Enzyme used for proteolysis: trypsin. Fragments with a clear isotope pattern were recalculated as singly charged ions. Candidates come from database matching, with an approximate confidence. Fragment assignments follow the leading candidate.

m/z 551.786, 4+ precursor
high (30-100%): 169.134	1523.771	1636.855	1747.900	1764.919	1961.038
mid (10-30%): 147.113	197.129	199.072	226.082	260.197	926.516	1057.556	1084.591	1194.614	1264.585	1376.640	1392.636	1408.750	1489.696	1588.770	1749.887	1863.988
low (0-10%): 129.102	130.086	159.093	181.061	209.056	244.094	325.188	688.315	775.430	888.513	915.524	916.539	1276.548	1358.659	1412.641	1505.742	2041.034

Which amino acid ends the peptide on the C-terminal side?
It is lysine (K).

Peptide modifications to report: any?
Modifications to report: none.

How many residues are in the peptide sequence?
A total of 19 residues.

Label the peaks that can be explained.
147.11 y1
260.20 y2
926.52 y8
1057.56 y9
1194.61 y10
1408.75 y12
1523.77 y13
1636.86 y14
1764.92 y15
1863.99 y16
1961.04 y17
244.09 b2
129.10 y1-18
130.09 y1-17
1747.90 y15-17
226.08 b2-18
169.13 int PV-28
197.13 int PV
325.19 int PVQ

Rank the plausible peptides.
ENPVQLDTLHMGHEMVIIK
ID confidence: near certain, 99%

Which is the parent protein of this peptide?
SFRICE_007824 (LOC118262786, A0A2H1V329, Spodoptera frugiperda), residues 24 to 42 (other genes whose proteins hold it: 1).

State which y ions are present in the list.
y1, y2, y8, y9, y10, y12, y13, y14, y15, y16 and y17.

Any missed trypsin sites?
No missed sites.

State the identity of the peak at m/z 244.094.
The peak at m/z 244.094 belongs to b2, i.e. the first 2 residues (EN), charge 1+.